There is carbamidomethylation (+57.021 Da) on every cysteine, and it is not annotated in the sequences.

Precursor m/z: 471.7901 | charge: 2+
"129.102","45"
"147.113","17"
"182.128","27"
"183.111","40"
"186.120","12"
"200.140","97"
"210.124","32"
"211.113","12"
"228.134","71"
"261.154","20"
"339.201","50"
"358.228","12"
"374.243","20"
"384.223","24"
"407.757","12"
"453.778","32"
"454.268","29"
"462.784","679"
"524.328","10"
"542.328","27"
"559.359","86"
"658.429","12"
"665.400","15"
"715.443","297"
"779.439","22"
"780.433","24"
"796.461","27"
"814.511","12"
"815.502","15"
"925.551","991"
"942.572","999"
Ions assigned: {"147.11": "y1 +K", "261.15": "y2 +N", "374.24": "y3 +L", "559.36": "y5 +GK", "658.43": "y6 +V", "715.44": "y7 +G", "358.23": "y7^2", "814.51": "y8 +V", "407.76": "y8^2", "228.13": "b2 +QV", "384.22": "b4 +GV", "796.46": "b8", "129.10": "y1-H2O", "542.33": "y5-NH3", "210.12": "b2-H2O", "665.40": "b7-NH3", "779.44": "b8-NH3", "200.14": "a2", "462.78": "precursor-H2O^2", "942.57": "precursor"}
Best candidate: QVGVGKLNK
Estimated confidence: 0.99
Next best: none
PTMs: none
Theoretical neutral mass: 941.5658 Da
Mass error: -0.2 ppm
Share of listed intensity explained: 67%
Order not fixed by the main ion series: G5-K6

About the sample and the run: Sample details: organism: Schwanniomyces etchellsii; strain: CECT 11406; material: yeast cells. Protein digestion was performed with trypsin. Instrument | TripleTOF 6600+.